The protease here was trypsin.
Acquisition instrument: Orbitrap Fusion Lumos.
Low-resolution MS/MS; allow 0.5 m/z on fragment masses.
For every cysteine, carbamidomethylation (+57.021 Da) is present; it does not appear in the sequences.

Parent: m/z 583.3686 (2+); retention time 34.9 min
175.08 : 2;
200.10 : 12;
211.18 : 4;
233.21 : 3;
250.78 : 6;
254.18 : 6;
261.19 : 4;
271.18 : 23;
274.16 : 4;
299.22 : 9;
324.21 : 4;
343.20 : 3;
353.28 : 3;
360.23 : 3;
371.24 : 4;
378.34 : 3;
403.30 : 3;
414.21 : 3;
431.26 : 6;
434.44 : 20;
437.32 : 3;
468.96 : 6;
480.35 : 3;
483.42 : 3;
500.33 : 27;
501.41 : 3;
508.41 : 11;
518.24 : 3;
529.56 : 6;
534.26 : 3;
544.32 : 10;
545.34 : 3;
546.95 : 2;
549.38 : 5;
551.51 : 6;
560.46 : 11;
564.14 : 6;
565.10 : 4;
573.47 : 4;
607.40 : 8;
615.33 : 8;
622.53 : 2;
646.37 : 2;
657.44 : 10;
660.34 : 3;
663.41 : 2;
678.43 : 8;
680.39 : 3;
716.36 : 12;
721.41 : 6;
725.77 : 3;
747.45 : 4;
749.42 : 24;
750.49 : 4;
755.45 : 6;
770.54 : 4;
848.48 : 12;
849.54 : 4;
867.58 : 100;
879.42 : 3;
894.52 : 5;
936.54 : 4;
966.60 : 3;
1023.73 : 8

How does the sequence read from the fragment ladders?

Precursor record: m/z 583.3686 | charge 2+ | neutral mass 1164.723 Da.

Reading the y ions from the C-terminus, with water plus a proton (19.018) as the start:
y2 261.19: +242.17 = possibly E + L/I, or K/Q + N (order not shown)
y3 360.23: +99.04 = V
y4 431.26: +71.03 = A
y5 544.32: +113.06 = L/I
y6 657.44: +113.12 = L/I
y7 770.54: +113.10 = L/I
y8 867.58: +97.04 = P
y9 966.60: +99.02 = V
y10 1023.73: +57.13 = G
Taking the last y ion from MH+ leaves 142.00 = perhaps A + A

Series: b; read from: N-terminus; start: a proton (1.007):
b 200.10: +199.09 = possibly A + K/Q (order not shown)
b 299.22: +99.12 = V
b 622.53: +323.31 = possibly C(+57.02) + Y, or H + W (order not shown)

Result: [142.00]GVPLLLAV[242.17], incomplete where a mass is shown. L stands for leucine or isoleucine, which have the same mass.

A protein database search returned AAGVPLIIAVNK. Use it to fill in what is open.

142.00 = AA (calculated 142.074)
242.17 = NK (calculated 242.138)
The peptide's calculated mass is 1164.723 Da.

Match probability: 99%
Peak annotations: {"y(8)+": 867.58, "a(4)+": 271.18, "y(8)++": 434.44, "b(3)+": 200.10, "y(6)+": 657.44, "y(5)+": 544.32, "b(4)+": 299.22, "y(10)+": 1023.73, "y(4)+": 431.26, "y(7)+": 770.54, "y(2)+": 261.19, "y(3)+": 360.23, "y(4)-NH3+": 414.21, "y(3)-NH3+": 343.20, "y(5)+ iso1": 545.34, "y(9)+": 966.60, "b(7)+": 622.53}